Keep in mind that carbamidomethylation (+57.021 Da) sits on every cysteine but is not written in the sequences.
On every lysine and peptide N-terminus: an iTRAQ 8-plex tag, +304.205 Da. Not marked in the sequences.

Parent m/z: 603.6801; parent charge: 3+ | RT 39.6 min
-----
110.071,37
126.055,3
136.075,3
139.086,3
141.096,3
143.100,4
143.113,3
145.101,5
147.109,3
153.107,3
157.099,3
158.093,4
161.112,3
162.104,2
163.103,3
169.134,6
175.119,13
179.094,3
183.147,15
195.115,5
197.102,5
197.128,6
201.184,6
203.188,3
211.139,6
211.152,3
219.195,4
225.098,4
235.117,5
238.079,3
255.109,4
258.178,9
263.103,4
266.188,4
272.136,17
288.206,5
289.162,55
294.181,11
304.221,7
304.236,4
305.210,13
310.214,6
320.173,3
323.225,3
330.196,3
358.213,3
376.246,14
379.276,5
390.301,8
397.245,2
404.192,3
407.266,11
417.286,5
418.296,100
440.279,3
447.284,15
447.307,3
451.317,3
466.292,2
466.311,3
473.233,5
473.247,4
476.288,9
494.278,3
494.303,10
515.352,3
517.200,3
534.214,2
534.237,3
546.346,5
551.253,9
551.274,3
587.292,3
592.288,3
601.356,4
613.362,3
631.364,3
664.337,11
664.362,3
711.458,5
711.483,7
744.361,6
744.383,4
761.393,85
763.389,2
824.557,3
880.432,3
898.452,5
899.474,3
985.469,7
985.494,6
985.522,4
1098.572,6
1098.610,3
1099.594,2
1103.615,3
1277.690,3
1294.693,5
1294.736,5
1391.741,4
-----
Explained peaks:
* 110.071 = immonium H
* 158.093 = y1-NH3+
* 169.134 = int PV-CO
* 175.119 = y1+
* 197.102 = int SH-CO
* 197.128 = int PV
* 225.098 = int SH
* 235.117 = int HP
* 263.103 = int FD
* 272.136 = y2-NH3+
* 289.162 = y2+
* 294.181 = int PPV
* 305.210 = intact tag
* 310.214 = int PVL
* 358.213 = int PIF
* 390.301 = a1+
* 397.245 = int PVLS
* 404.192 = y3+
* 407.266 = int PPVL
* 418.296 = b1+
* 515.352 = b2+
* 534.237 = y4-NH3+
* 551.253 = y4+
* 664.337 = y5+
* 711.458 = b4+
* 744.361 = y6-NH3+
* 761.393 = y6+
* 824.557 = b5+
* 880.432 = y7-H2O+
* 898.452 = y7+
* 985.494 = y8+
* 1098.572 = y9+
* 1294.693 = y11+
* 1391.741 = y12+
Potential peptides:
1. LPPVLSHPIFDNR - 99%
Formula: C77[13C]7H133N22[15N]O21; Calculated monoisotopic mass: 1808.0252 Da; Intensity explained: 62%; From protein: Transcription factor p65 (RELA, A0A0D6CBM2); Position in protein: 175-187; Taxon: Felis catus

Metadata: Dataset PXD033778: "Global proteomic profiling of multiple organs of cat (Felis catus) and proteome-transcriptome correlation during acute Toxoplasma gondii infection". The sample derives from Felis catus. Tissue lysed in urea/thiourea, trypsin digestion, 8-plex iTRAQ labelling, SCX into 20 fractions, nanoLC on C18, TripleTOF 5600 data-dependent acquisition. Experimental condition: time: 7 days post-infection. Enzyme: trypsin. Analysis was carried out on TripleTOF 5600.